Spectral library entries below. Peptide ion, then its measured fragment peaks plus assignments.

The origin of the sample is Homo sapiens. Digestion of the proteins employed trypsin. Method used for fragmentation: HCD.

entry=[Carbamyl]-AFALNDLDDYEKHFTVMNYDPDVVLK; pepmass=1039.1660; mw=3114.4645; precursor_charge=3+
idx	Product m/z	int	Annotation
1	120.080	51	Imm-F
2	129.102	11	y1-18
3	130.086	7	y1-17
4	136.075	5	Imm-Y
5	147.113	14	y1
6	157.133	4	internal AL-28
7	175.118	6
8	185.128	4	internal AL
9	191.118	13	internal FA-28
10	213.086	14	internal DP
11	219.112	21	internal FA
12	228.134	5	internal LN
13	230.077	4	internal ND
14	231.123	4
15	234.123	8	a2
16	246.090	3	internal MN
17	260.196	21	y2
18	262.118	100	b2
19	284.160	4
20	290.149	14
21	312.155	20	internal PDV
22	316.128	4
23	328.113	6	internal DPD
24	333.155	90	b3
25	343.160	11	internal LND
26	359.265	15	y3
27	383.229	5
28	393.139	5	internal NYD
29	411.223	15	internal PDVV
30	414.197	6	internal ALND
31	427.181	6	internal DPDV
32	446.238	10	b4
33	458.332	13	y4
34	496.310	4
35	499.297	9
36	524.181	5	internal MNYD
37	524.307	4	internal PDVVL
38	526.249	3
39	561.268	6
40	670.412	62	y6
41	740.453	8
42	785.436	8	y7
43	819.842	3
44	876.425	3
45	897.558	6
46	948.504	6	y8
47	1000.916	4
48	1008.426	8
49	1017.562	4
50	1031.076	6
51	1062.545	7	y9
52	1113.458	3
53	1193.583	10	y10
54	1278.583	3
55	1292.655	5	y11
56	1297.633	5
57	1335.623	6	y22(2+)
58	1392.642	4
59	1393.701	7	y12
60	1394.687	4
61	1477.644	4
62	1540.760	6	y13
63	1677.808	4
64	1678.817	6
Est. probability: 0.99